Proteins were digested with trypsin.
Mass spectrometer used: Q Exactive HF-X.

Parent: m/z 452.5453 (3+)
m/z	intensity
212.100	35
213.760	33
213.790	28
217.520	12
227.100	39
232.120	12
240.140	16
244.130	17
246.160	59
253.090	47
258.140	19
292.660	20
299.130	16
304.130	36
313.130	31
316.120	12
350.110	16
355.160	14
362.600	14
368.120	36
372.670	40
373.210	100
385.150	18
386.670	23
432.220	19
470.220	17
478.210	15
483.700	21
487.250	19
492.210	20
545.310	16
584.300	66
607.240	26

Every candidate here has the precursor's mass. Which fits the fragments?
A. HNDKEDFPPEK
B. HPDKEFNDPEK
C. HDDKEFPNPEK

Option C: HDDKEFPNPEK.

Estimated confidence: 0.99
Explained peaks: 227.100 int PE; 244.130 y_4++; 253.090 b_2; 258.140 y_2-H2O; 292.660 y_5++; 304.130 b_5-H2O++; 313.130 b_5++; 350.110 b_3-H2O; 368.120 b_3; 373.210 y_3; 386.670 b_6++; 470.220 y_4-NH3; 478.210 b_4-H2O; 483.700 b_8-NH3++; 487.250 y_4; 492.210 b_8++; 584.300 y_5; 607.240 b_5-H2O